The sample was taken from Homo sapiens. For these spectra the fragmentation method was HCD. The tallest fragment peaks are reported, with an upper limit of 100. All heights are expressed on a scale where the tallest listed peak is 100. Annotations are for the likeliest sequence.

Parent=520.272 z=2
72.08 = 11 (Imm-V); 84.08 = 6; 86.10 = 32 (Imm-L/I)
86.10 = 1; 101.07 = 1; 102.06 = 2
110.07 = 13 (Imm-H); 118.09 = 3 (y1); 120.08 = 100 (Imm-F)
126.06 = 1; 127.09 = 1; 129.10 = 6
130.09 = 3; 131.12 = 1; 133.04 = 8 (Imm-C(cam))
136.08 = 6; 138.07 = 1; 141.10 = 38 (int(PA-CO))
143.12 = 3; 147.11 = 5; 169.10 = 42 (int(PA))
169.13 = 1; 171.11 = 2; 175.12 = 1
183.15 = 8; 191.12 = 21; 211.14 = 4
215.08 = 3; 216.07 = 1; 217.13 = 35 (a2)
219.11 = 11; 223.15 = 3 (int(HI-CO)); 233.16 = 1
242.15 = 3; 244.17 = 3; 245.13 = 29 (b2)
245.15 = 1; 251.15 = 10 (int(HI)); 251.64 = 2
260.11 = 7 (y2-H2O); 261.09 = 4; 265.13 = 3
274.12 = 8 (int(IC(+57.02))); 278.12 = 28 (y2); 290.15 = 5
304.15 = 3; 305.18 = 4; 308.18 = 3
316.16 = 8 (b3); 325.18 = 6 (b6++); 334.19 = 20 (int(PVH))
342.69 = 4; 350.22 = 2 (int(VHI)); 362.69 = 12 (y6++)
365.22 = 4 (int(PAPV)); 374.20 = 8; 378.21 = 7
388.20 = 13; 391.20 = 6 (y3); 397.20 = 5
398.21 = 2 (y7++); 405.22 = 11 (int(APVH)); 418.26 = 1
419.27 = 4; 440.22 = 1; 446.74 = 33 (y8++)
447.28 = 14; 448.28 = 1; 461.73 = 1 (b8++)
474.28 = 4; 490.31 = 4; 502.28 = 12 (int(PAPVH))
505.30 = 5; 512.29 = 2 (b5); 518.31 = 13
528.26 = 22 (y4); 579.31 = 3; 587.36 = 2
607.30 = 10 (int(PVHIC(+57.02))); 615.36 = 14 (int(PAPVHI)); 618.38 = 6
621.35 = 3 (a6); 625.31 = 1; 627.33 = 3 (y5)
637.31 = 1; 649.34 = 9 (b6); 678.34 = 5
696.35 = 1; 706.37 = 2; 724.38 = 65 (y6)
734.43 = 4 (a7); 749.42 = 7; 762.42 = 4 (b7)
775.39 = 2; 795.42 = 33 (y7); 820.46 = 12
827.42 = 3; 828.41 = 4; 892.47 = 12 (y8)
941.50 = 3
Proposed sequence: FPAPVHIC(+57.02)V 0.99
Formula: C49H74N12O11S
Calculated monoisotopic mass: 1038.5321 Da
Cleavages seen: 8 of 8
Protein match: Serum amyloid P-component (APCS, P02743)
Residues: 107-115
Species: Homo sapiens
Precursor neutral mass: 1038.529 Da